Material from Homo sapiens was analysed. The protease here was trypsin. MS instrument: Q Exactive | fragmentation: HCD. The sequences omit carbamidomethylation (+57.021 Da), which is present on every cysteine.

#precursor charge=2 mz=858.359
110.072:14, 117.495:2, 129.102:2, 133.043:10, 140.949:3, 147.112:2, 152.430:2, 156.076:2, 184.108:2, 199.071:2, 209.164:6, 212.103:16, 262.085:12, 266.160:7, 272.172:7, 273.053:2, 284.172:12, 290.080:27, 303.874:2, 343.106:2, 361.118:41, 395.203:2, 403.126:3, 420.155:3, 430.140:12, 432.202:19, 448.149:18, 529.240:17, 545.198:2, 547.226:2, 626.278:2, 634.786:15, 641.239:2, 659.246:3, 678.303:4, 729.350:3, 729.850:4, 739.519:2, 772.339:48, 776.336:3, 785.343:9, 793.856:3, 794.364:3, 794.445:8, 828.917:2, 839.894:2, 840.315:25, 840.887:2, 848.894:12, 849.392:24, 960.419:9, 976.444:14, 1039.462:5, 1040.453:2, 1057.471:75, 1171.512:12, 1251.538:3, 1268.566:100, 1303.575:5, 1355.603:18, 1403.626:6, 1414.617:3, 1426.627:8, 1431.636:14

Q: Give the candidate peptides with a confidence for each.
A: CEASPNPTSPQDCPR, 99%

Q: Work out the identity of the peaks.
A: a1 = 133.043 | internal PN-CO = 184.108 | internal PN = 212.103 | a2 = 262.085 | y2 = 272.172 | b2 = 290.080 | b3-H2O = 343.106 | b3 = 361.118 | a4 = 420.155 | b4-H2O = 430.140 | y3 = 432.202 | b4 = 448.149 | y9^2+ = 529.240 | b5 = 545.198 | y4 = 547.226 | y11-NH3^2+ = 626.278 | y11^2+ = 634.786 | b6-H2O = 641.239 | b6 = 659.246 | y12^2+ = 678.303 | y6 = 772.339 | b8-NH3 = 840.315 | y8 = 960.419 | y9-H2O = 1039.462 | y9-NH3 = 1040.453 | y9 = 1057.471 | y10 = 1171.512 | y11-NH3 = 1251.538 | y11 = 1268.566 | y12 = 1355.603 | y13 = 1426.627